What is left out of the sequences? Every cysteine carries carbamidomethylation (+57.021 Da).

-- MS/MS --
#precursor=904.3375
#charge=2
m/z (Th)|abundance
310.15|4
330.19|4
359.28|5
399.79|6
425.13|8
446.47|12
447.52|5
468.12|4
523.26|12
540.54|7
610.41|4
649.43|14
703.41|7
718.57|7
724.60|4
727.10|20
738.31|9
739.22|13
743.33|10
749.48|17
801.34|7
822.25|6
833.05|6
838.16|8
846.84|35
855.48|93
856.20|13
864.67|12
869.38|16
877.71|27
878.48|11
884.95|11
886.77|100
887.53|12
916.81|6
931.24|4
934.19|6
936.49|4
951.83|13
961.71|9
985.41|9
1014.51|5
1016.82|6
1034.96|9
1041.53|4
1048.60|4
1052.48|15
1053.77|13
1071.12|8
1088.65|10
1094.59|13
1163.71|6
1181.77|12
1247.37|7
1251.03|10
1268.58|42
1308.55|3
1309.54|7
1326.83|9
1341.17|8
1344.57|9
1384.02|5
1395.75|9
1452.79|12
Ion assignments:
359.28,y3 +PSR
446.47,y4 +S
749.48,y7 +TTT
864.67,y8 +D
951.83,y9 +S
1052.48,y10 +T
1181.77,y11 +E
1268.58,y12 +S
425.13,b3 +CPS[Phospho]
540.54,b4 +D
1452.79,y14-H3PO4
727.10,y14-H3PO4++
738.31,b6-H2O
961.71,b9-H3PO4
1041.53,b9-H2O
1344.57,b12-H2O
855.48,prec-H3PO4++
Proposed sequence: CPS[Phospho]DSETSDTTTSPSR
Match probability: 0.95
Chemical formula: C65H107N20O36PS
Intensity explained: 37%
Cleavages seen: 9 of 15
Protein's organism: Arabidopsis thaliana
Observed mass: 1806.660 Da
Order taken from the database: C1-S3, P14-R16

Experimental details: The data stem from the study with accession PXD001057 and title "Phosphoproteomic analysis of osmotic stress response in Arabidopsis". The sample derives from Arabidopsis thaliana. The sample: strain: Columbia-0; genotype: wild type; time: 10 d growth, 5 min treatment; medium: modified Murashige and Skoog liquid medium with 1% sucrose; extract: soluble fraction, phosphopeptides enriched by TiO2; fraction: SCX fraction 5. Mass spectrometer: LTQ Orbitrap. Low-resolution MS/MS; allow 0.5 m/z on fragment masses.